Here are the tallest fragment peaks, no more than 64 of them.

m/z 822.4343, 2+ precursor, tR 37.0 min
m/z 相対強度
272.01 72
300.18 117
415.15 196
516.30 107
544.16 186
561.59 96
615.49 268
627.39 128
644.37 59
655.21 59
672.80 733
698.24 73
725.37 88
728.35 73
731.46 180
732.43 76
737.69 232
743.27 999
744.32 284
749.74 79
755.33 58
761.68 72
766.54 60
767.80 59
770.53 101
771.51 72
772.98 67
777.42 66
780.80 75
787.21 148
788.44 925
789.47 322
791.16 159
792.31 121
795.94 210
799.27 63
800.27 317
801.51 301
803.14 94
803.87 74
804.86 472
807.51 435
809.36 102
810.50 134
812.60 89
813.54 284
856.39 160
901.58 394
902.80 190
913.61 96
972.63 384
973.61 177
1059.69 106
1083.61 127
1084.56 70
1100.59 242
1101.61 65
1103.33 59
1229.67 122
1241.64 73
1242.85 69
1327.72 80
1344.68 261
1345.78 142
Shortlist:
1. (+57.02)-IEDEQALGSQLQKK [0.80]
2. IE(+57.02)DEQALGSQLQKK [0.05]
Organism: Mus musculus; Neutral mass: 1642.854 Da
Identified fragments (first sequence):
  516.30 y4
  731.46 y6
  788.44 y7
  901.58 y8
  972.63 y9
  1100.59 y10
  1229.67 y11
  615.49 y11++
  1344.68 y12
  672.80 y12++
  737.69 y13++
  300.18 b2
  415.15 b3
  544.16 b4
  743.27 b6
  856.39 b7
  1241.64 b11
  627.39 y5-NH3
  1083.61 y10-NH3
  1327.72 y12-NH3
  728.35 y13-H2O++
  655.21 b5-NH3
  725.37 b6-H2O
  272.01 a2
  813.54 precursor-H2O++
  732.43 y6 isotope
  744.32 b6 isotope
  789.47 y7 isotope
  973.61 y9 isotope
  1084.56 y10-NH3 isotope
  1101.61 y10 isotope
  1345.78 y12 isotope

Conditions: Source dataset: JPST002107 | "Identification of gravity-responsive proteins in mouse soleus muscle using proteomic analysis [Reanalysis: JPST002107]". The sample is from Mus musculus. The digestion used trypsin. MS instrument: LTQ Orbitrap Elite. MS2 resolution: low (0.5 m/z tolerance).